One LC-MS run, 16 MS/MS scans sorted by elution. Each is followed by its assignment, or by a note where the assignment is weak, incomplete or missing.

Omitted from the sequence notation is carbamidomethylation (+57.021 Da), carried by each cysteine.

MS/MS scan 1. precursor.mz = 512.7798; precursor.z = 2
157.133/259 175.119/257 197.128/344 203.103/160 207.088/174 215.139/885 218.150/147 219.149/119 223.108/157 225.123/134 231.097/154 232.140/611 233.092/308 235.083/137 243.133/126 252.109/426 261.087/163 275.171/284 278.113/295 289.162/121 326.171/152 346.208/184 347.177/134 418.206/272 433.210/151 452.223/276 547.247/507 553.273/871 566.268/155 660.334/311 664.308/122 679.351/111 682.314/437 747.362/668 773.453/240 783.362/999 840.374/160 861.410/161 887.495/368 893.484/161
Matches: {"HNLSNLAGAK": "99%"}
Formula: C43H73N15O14 | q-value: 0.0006
Fragment ions:
218.15,y2
275.17,y3
346.21,y4
773.45,y8
887.50,y9
252.11,b2
452.22,b4
566.27,b5
679.35,b6
235.08,b2-NH3

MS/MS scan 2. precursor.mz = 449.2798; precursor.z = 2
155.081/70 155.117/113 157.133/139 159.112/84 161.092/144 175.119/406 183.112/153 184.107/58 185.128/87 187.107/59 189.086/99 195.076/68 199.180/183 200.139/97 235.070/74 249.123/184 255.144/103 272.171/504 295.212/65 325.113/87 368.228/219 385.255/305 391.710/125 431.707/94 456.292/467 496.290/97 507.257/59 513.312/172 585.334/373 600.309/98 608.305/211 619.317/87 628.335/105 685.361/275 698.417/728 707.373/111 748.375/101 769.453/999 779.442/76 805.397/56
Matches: {"KALEAPLR": "99%"}
Formula: C40H72N12O11 | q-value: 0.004
Fragment ions:
175.12,y1
385.26,y3
456.29,y4
585.33,y5
698.42,y6
769.45,y7
200.14,b2
368.23,y3-NH3
183.11,b2-NH3
295.21,b3-H2O
157.13,AL-CO internal
185.13,AL internal

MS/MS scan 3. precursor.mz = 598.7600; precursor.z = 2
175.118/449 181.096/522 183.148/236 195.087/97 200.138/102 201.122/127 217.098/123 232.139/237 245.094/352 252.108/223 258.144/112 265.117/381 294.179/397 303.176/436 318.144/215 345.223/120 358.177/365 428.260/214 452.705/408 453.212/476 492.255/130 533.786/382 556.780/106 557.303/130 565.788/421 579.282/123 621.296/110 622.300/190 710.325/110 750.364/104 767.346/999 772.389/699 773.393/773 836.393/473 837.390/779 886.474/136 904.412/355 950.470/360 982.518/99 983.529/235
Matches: {"YEHGMFEQR": "95%"}
Formula: C52H73N15O16S | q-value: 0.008
Fragment ions:
175.12,y1
303.18,y2
579.28,y4
710.33,y5
767.35,y6
904.41,y7
452.71,y7++
265.12,a2

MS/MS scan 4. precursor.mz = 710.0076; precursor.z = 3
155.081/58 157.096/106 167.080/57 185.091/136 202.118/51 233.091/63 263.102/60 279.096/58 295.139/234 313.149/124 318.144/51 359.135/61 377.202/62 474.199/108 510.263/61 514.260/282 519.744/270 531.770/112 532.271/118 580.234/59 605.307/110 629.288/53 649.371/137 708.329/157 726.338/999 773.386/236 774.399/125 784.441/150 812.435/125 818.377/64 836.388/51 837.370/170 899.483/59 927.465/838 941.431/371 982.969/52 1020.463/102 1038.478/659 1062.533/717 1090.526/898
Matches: {"YDGIRPAPGYPSQPDHTEK": "99%"}
Formula: C94H138N26O31 | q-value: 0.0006
Fragment ions:
377.20,y3
514.26,y4
629.29,y5
726.34,y6
941.43,y8
1038.48,y9
519.74,y9++
982.97,y18++
279.10,b2
605.31,b5
773.39,b7
927.47,b9
1090.53,b10
708.33,y6-H2O
836.39,y7-H2O
837.37,y7-NH3
1020.46,y9-H2O
1062.53,a10
155.08,PG internal
157.10,PS-CO internal
167.08,PS-H2O internal
185.09,PS internal
295.14,PSQ-H2O internal
313.15,PSQ internal
318.14,PGY internal
580.23,PDHTE internal

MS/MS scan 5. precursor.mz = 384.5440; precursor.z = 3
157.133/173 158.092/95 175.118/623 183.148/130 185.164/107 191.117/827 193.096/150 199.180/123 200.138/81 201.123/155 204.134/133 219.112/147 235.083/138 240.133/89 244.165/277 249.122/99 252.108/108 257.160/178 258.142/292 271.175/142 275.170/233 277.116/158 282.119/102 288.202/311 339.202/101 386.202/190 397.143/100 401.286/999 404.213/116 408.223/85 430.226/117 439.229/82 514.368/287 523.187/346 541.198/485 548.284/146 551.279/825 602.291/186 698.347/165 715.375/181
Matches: {"SGHDGSPIILR": "99%"}
Formula: C49H82N16O16 | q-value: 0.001
Fragment ions:
175.12,y1
288.20,y2
401.29,y3
514.37,y4
282.12,b3
397.14,b4
541.20,b6
158.09,y1-NH3
271.18,y2-NH3
523.19,b6-H2O

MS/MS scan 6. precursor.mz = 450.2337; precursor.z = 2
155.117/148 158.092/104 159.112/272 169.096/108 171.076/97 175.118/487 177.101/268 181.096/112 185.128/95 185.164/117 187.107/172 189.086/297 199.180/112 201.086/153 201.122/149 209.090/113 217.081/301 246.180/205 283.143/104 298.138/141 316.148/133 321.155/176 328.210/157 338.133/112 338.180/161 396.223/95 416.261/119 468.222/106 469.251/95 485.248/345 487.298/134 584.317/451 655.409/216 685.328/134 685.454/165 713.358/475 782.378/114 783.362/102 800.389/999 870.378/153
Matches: {"VSEVFYR": "98%"}
Formula: C42H62N10O12 | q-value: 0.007
Fragment ions:
175.12,y1
338.18,y2
485.25,y3
584.32,y4
713.36,y5
800.39,y6
187.11,b2
316.15,b3
158.09,y1-NH3
321.16,y2-NH3
468.22,y3-NH3
782.38,y6-H2O
783.36,y6-NH3
169.10,b2-H2O
298.14,b3-H2O
159.11,a2
189.09,SE-CO internal
217.08,SE internal

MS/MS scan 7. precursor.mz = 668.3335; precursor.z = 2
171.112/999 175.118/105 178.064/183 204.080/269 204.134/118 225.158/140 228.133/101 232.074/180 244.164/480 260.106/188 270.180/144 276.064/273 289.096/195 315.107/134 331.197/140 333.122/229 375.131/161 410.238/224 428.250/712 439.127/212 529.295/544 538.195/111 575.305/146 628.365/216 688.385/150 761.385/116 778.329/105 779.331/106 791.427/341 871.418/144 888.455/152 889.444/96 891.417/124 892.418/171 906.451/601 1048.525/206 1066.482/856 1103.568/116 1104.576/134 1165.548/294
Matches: {"VAVCDYVTPSPK": "99%"}
Formula: C59H94N14O19S | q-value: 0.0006
Fragment ions:
244.16,y2
331.20,y3
428.25,y4
529.30,y5
628.37,y6
791.43,y7
906.45,y8
1066.48,y9
1165.55,y10
171.11,b2
270.18,b3
410.24,y4-H2O
260.11,VC internal
276.06,CD internal
375.13,VCD internal
439.13,CDY internal
538.20,VCDY internal

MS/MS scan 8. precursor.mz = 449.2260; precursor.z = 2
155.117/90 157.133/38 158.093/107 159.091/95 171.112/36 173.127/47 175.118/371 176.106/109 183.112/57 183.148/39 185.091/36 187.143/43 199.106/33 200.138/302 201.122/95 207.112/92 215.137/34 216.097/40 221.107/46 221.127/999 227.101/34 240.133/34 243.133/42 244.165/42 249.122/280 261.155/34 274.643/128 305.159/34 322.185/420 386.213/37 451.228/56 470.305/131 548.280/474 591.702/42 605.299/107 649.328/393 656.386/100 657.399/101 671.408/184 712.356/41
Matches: {"TFTPEFR": "85%"}
Formula: C42H60N10O12 | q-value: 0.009
Fragment ions:
175.12,y1
322.19,y2
451.23,y3
548.28,y4
274.64,y4++
649.33,y5
249.12,b2
158.09,y1-NH3
305.16,y2-NH3
221.13,a2
171.11,TP-CO internal
199.11,TP internal
227.10,PE internal

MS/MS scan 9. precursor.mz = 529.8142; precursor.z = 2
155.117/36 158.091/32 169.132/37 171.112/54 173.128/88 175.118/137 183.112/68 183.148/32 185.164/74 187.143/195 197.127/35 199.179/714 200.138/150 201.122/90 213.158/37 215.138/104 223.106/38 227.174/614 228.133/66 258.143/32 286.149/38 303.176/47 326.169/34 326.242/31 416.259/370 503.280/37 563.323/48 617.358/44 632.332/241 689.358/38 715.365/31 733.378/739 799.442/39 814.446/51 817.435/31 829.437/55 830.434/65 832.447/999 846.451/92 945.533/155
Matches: {"ILVTTDLGAR": "98%"}
Formula: C46H83N13O15 | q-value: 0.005
Fragment ions:
175.12,y1
303.18,y3
416.26,y4
632.33,y6
733.38,y7
832.45,y8
945.53,y9
227.17,b2
326.24,b3
158.09,y1-NH3
286.15,y3-NH3
715.37,y7-H2O
199.18,a2
171.11,LG internal
173.13,VT-CO internal
183.11,VT-H2O internal
185.16,LV-CO internal
201.12,VT internal
213.16,LV internal

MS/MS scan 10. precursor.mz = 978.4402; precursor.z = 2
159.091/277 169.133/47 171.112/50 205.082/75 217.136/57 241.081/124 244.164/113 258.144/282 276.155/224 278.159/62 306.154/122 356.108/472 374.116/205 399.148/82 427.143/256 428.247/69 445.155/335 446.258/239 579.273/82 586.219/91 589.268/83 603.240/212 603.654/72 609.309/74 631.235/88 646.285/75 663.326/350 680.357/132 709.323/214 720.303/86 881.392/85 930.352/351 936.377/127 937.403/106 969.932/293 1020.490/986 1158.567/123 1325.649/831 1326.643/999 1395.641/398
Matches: {"EEDAWPAHPQDAYGLEK": "99%"}
Formula: C87H122N22O30 | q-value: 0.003
Fragment ions:
276.16,y2
446.26,y4
680.36,y6
1020.49,y9
579.27,y10++
1325.65,y12
663.33,y12++
374.12,b3
445.16,b4
631.24,b5
936.38,b8
258.14,y2-H2O
428.25,y4-H2O
241.08,b2-H2O
356.11,b3-H2O
427.14,b4-H2O
603.24,a5
969.93,parent-NH3++
171.11,GL internal
306.15,PAH internal
159.09,imm(W)
1326.64,y12 iso1

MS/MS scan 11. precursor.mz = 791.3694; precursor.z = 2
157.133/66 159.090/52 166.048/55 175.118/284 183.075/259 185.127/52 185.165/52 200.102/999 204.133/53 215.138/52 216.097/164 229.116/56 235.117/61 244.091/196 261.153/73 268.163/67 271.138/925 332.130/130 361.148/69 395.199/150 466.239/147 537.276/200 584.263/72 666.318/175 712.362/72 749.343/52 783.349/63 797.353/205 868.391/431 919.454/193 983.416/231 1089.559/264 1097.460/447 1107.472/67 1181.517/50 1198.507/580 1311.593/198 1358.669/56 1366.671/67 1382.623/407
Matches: {"AQALTNDAMEAAGYR": "99%"}
Formula: C65H104N20O24S | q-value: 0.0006
Fragment ions:
175.12,y1
395.20,y3
466.24,y4
537.28,y5
666.32,y6
797.35,y7
868.39,y8
983.42,y9
1097.46,y10
1198.51,y11
1311.59,y12
1382.62,y13
200.10,b2
271.14,b3
183.08,b2-NH3
157.13,AL-CO internal
185.13,AL internal
215.14,LT internal
216.10,TN internal

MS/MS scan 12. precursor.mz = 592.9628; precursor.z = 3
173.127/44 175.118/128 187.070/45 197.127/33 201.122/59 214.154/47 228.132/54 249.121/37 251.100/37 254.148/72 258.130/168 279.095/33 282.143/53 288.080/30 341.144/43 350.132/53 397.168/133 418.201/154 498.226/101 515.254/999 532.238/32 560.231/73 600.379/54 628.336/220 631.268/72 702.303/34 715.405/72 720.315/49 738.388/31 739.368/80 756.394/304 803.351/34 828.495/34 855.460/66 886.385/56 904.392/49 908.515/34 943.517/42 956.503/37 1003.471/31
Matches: {"EGIDYAATTVQLPGGER": "50%", "EGLDYAATTVQLPGGER": "50%"}
Mass alone cannot separate the I and L versions.
Fragment ions, taking the likeliest candidate:
175.12,y1
418.20,y4
515.25,y5
258.13,y5++
628.34,y6
756.39,y7
855.46,y8
956.50,y9
739.37,y14++
187.07,b2
720.32,b7
498.23,y5-NH3
738.39,y7-H2O
282.14,b3-H2O
397.17,b4-H2O
560.23,b5-H2O
631.27,b6-H2O
702.30,b7-H2O
803.35,b8-H2O
904.39,b9-H2O
1003.47,b10-H2O
173.13,TV-CO internal
201.12,TV internal
228.13,VQ internal
251.10,DY-CO internal
279.10,DY internal
341.14,PGGE internal
350.13,DYA internal

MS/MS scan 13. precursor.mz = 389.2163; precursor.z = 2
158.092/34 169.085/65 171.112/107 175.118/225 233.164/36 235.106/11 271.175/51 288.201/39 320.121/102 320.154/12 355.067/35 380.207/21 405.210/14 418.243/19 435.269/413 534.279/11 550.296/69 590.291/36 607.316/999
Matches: {"GIGDFLR": "90%"}
Formula: C35H56N10O10 | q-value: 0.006
Fragment ions:
175.12,y1
288.20,y2
435.27,y3
550.30,y4
607.32,y5
171.11,b2
158.09,y1-NH3
271.18,y2-NH3
418.24,y3-NH3
590.29,y5-NH3
380.21,parent-H2O++
320.12,GDF internal

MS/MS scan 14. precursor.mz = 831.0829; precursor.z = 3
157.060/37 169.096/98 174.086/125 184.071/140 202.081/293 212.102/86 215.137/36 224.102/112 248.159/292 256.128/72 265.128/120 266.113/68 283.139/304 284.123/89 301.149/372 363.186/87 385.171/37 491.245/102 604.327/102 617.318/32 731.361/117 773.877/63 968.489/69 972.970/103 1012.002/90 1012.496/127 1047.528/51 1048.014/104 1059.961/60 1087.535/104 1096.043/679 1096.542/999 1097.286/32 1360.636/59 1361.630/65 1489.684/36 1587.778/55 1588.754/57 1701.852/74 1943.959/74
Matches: {"NSVPASEFLSEDRLNQVLEDTK": "90%"}
Formula: C106H171N29O40 | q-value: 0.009
Fragment ions:
248.16,y2
363.19,y3
773.88,y13++
968.49,y16++
1012.00,y17++
1047.53,y18++
1096.04,y19++
202.08,b2
301.15,b3
1087.54,y19-NH3++
184.07,b2-H2O
283.14,b3-H2O
284.12,b3-NH3
174.09,a2
169.10,PA internal
256.13,PAS internal
385.17,PASE internal
1012.50,y17++ iso1
1096.54,y19++ iso1

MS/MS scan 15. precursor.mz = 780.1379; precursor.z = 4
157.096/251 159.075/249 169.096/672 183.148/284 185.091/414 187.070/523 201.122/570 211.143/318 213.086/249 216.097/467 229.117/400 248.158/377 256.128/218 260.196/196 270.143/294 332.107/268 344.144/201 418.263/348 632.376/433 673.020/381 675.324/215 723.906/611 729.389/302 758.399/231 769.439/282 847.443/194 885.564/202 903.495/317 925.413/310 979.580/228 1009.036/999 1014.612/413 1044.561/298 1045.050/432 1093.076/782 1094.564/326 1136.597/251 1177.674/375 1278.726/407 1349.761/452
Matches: {"GETNTDDLSPAPDAWSRPDIPLHGLAMLK": "90%"}
Formula: C136H213N37O45S | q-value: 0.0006
Fragment ions:
260.20,y2
632.38,y6
769.44,y7
979.58,y9
1009.04,y18++
673.02,y18+++
1044.56,y19++
1093.08,y20++
1136.60,y21++
187.07,b2
159.08,a2
256.13,SPA internal
332.11,TDD internal
344.14,DDL internal

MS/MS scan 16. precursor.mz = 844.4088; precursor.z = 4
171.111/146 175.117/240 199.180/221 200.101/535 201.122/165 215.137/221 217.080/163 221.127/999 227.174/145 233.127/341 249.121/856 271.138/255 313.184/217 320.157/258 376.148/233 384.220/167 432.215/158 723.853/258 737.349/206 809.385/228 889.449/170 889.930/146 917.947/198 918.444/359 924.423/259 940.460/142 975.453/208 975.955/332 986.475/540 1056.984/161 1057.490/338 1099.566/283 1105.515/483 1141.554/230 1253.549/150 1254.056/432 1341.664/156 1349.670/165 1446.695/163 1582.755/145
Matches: unidentified

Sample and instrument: Enzyme: trypsin. Spectra from Q Exactive.